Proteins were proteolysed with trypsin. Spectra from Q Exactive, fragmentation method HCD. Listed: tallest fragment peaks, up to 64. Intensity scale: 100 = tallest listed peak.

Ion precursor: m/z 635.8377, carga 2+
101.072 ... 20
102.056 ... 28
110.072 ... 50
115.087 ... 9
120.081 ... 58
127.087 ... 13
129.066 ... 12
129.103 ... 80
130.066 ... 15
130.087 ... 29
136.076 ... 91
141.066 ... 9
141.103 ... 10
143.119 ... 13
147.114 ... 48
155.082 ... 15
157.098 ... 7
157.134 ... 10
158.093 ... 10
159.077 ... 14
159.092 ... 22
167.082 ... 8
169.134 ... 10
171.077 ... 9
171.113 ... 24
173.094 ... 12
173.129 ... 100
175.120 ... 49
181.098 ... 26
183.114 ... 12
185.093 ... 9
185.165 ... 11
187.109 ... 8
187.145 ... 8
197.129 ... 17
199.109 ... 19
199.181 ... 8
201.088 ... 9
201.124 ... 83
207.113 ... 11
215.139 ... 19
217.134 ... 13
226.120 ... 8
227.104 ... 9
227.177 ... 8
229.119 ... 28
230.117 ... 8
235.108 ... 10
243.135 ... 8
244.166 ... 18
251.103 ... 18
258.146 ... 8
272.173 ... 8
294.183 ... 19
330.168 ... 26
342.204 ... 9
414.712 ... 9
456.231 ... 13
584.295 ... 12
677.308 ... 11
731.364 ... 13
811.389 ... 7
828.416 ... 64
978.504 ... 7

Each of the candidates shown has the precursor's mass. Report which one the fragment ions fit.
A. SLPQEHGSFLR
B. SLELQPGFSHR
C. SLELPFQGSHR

Choice C, SLELPFQGSHR. Number of matched b and y ions: 2 for A, 5 for B and 8 for C.

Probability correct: 99%
Ion assignments: 101.072 is imm Q, 102.056 is imm E, 110.072 is imm H, 120.081 is imm F, 158.093 is y1-NH3, 173.129 is a2, 175.120 is y1, 183.114 is b2-H2O, 201.124 is b2, 330.168 is b3, 414.712 is y7^2, 456.231 is y4, 584.295 is y5, 731.364 is y6, 811.389 is y7-NH3, 828.416 is y7